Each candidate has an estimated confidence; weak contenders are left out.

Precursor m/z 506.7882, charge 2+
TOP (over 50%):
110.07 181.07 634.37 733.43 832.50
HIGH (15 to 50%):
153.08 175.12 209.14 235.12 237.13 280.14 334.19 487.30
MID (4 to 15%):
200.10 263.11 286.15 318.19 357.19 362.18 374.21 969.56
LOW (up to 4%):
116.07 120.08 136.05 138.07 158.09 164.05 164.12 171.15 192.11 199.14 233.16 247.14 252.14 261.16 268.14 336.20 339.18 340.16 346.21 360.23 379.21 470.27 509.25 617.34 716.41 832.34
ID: [+43.0058]-HVVFIAQR - high, 90%
Modifications: carbamylation on the N-terminus
Chemical formula: C46H73N15O11
Theoretical neutral mass: 1011.5614 Da
Matched intensity: 74%
Bonds covered: 6 of 7
From protein: Small ribosomal subunit protein eS7 (RPS7, P62081)
Location: 91-98
Order taken from the database: A6-Q7
Peak annotations:
110.07	immonium H
120.08	immonium F
153.08	a1
158.09	y1-NH3
171.15	int. VV-CO
175.12	y1
181.07	b1
199.14	int. VV
200.10	int. AQ
233.16	int. FI-CO
247.14	int. VF
252.14	a2
261.16	int. FI
280.14	b2
286.15	y2-NH3
346.21	int. VVF
357.19	y3-NH3
360.23	int. VFI
374.21	y3
379.21	b3
470.27	y4-NH3
487.30	y4
617.34	y5-NH3
634.37	y5
716.41	y6-NH3
733.43	y6
832.50	y7

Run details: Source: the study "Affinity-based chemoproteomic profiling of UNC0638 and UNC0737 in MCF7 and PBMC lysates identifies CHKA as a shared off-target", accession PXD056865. In terms of species, the sample is from Homo sapiens. Conditions of this sample: strain: peripheral blood mononuclear cells; material: whole cell lysate; extract: affinity pull-down on immobilised UNC0965 (biotinylated UNC0638). Digestion was done with trypsin. What were the spectra measured on? Q Exactive. The peak lists were processed by MaxQuant, which moves fragments of known charge to their 1+ m/z.